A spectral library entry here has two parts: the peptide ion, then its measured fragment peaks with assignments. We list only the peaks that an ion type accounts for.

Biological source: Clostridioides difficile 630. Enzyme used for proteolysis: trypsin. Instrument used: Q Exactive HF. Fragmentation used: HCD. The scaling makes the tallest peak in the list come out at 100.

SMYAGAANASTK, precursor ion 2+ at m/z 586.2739
104.053 1 M immonium
129.103 13 y_1-H2O
130.087 5 y_1-NH3
136.076 100 Y immonium
143.082 68 int(AA)
147.113 8 y_1
186.088 4 int(AN)
191.085 60 a_2
200.104 1 int(AGA)
207.113 26 int(YA-CO)
219.080 37 b_2
230.151 2 y_2-H2O
235.108 13 int(YA)
248.160 5 y_2
257.126 2 int(AAN)
271.140 2 int(AGAA)
292.130 5 int(YAG)
314.148 2 int(GAAN)
335.195 13 y_3
364.133 3 b_3-H2O
382.143 16 b_3
406.230 8 y_4
453.184 1 b_4
503.244 3 y_5-NH3
520.275 12 y_5
591.310 20 y_6
662.348 12 y_7
701.361 4 y_8-H2O
702.349 2 y_8-NH3
719.369 76 y_8
772.401 2 y_9-H2O
790.406 55 y_9
935.459 2 y_10-H2O
936.450 1 y_10-NH3
953.470 35 y_10
Posterior probability: 0.99

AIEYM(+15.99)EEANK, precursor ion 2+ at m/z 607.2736
102.056 2 E immonium
129.102 23 y_1-H2O
130.087 6 y_1-NH3
136.076 10 Y immonium
147.113 7 y_1
157.134 100 a_2
173.092 3 int(EA-CO)
185.129 34 b_2
201.087 7 int(EA)
244.130 3 y_2-NH3
261.156 8 y_2
277.086 2 int(M(+15.99)E)
296.162 2 b_3-H2O
311.106 2 int(YM(+15.99))
314.170 7 b_3
332.194 11 y_3
406.126 2 int(M(+15.99)EE)
422.139 12 int(EYM(+15.99)-H2O)
440.147 2 int(EYM(+15.99))
461.235 10 y_4
572.271 3 y_5-H2O
590.281 15 y_5
673.313 3 y_6-CH4SO
737.317 13 y_6
836.379 14 y_7-CH4SO
900.377 21 y_7
965.426 24 y_8-CH4SO
1011.407 7 y_8-H2O
1029.417 22 y_8
Posterior probability: 0.99

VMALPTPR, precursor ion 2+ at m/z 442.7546
104.053 7 M immonium
157.134 4 int(AL-CO)
175.089 3 int(MA-CO)
175.118 10 y_1
185.129 3 int(AL)
199.107 2 int(PT)
203.085 8 int(MA)
203.121 77 a_2
231.117 59 b_2
235.640 7 y_4²⁺
255.145 21 y_2-NH3
272.170 9 y_2
302.154 38 b_3
316.168 2 int(MAL)
452.264 16 y_4-H2O
453.250 7 y_4-NH3
470.273 83 y_4
583.359 20 y_5
654.394 100 y_6
785.433 19 y_7
Posterior probability: 0.99

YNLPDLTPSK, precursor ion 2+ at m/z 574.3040
129.102 14 y_1-H2O
130.087 5 y_1-NH3
136.076 87 Y immonium
147.113 11 y_1
181.098 2 int(TP-H2O)
185.092 2 int(PS)
187.144 6 int(LT-CO)
199.107 2 int(TP)
200.140 5 int(NL-CO)
201.124 2 int(DL-CO)
213.087 11 int(PD)
215.138 2 int(LT)
216.135 2 y_2-H2O
228.134 2 int(NL)
229.118 2 int(DL)
234.146 9 y_2
250.119 11 a_2
261.087 22 b_2-NH3
278.114 100 b_2
313.188 7 y_3-H2O
326.173 11 int(LPD)
331.198 65 y_3
379.209 11 y_7²⁺
391.198 6 b_3
399.227 2 int(LTPS)
427.219 10 int(PDLT)
432.245 12 y_4
527.322 4 y_5-H2O
545.333 11 y_5
660.357 10 y_6
739.399 2 y_7-H2O
757.410 66 y_7
870.496 14 y_8
984.535 5 y_9
Posterior probability: 0.99

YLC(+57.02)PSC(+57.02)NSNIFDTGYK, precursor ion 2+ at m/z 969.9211
120.081 7 F immonium
129.102 12 y_1-H2O
130.086 9 y_1-NH3
133.043 100 C(cam) immonium
136.076 67 Y immonium
147.113 22 y_1
249.160 65 a_2
277.155 42 b_2
345.124 8 int(C(+57.02)PS)
367.198 11 y_3
437.188 47 b_3
468.246 46 y_4
583.274 23 y_5
730.338 46 y_6
751.838 26 y_13²⁺
831.847 21 y_14²⁺
843.426 9 y_7
957.468 8 y_8
1044.501 23 y_9
1158.542 23 y_10
1405.617 10 y_12
1502.656 56 y_13
Posterior probability: 0.99